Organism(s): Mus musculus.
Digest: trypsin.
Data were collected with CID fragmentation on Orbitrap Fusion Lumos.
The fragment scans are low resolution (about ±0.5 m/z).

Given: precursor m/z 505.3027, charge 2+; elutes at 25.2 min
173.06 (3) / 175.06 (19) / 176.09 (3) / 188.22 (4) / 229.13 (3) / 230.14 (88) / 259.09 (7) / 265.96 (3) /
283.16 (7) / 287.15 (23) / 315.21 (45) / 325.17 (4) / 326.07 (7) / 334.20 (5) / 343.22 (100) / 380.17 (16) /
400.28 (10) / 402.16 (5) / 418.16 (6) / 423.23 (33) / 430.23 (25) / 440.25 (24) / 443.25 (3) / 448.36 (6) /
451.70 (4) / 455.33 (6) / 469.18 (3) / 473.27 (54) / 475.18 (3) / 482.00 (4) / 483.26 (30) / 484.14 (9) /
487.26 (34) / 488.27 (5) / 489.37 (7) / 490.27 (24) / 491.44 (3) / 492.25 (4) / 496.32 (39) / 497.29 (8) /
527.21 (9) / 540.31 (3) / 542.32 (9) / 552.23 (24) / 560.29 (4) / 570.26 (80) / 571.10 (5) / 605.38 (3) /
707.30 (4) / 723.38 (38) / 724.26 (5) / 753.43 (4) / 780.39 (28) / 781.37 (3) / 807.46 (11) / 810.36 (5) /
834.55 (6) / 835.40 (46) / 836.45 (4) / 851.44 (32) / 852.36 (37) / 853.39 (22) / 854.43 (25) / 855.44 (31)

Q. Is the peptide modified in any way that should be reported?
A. Yes; a TMT 6/10/11-plex tag on the N-terminus.

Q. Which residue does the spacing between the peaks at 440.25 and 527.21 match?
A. Measured gap 86.96 versus residue mass 87.03: a match to serine (S).

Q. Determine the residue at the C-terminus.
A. R (arginine).

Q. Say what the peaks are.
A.
y(1) +R: 175.06
y(3) +PA: 343.22
y(4) +P: 440.25
y(5) +S: 527.21
y(7) +PV: 723.38
b(1) +[+229.1629]-G: 287.15
b(3) +PV: 483.26
b(4) +S: 570.26
b(7) +PPA: 835.40
y(2)-NH3: 229.13
y(3)-H2O: 325.17
y(3)-NH3: 326.07
b(4)-H2O: 552.23
a(1): 259.09
a(3): 455.33
a(4): 542.32
a(7): 807.46
precursor-H2O^2+: 496.32
b(3) isotope: 484.14
b(4) isotope: 571.10
y(7) isotope: 724.26
b(7) isotope: 836.45

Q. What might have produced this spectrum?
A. [+229.1629]-GPVSPPAR (95%)